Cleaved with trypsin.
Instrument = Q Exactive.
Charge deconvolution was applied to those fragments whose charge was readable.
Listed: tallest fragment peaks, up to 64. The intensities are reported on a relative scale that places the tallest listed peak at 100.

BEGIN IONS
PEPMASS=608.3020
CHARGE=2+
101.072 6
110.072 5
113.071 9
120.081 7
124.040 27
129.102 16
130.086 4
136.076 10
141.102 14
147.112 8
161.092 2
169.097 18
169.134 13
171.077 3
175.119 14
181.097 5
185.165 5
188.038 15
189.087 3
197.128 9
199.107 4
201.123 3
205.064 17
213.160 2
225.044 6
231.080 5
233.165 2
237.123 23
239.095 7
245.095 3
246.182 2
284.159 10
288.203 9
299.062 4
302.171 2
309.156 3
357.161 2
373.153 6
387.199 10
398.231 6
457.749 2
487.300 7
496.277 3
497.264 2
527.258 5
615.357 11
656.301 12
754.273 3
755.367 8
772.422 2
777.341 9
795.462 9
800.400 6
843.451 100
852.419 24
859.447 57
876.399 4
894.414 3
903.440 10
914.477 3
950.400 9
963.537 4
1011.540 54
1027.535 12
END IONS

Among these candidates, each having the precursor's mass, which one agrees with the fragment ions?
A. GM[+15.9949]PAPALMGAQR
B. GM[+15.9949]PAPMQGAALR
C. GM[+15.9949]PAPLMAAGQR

Candidate B: GM[+15.9949]PAPMQGAALR. Matching b and y ions: 7 for A, 9 for B and 7 for C.

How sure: 99%
Interpreted peaks: 843.451: y8, 1011.540: y10, 205.064: b2, 175.119: y1, 615.357: y6, 288.203: y2, 487.300: y5, 101.072: immonium Q, 373.153: b4, 309.156: b4-CH4SO, 357.161: internal PMQ, 457.749: y9(2+)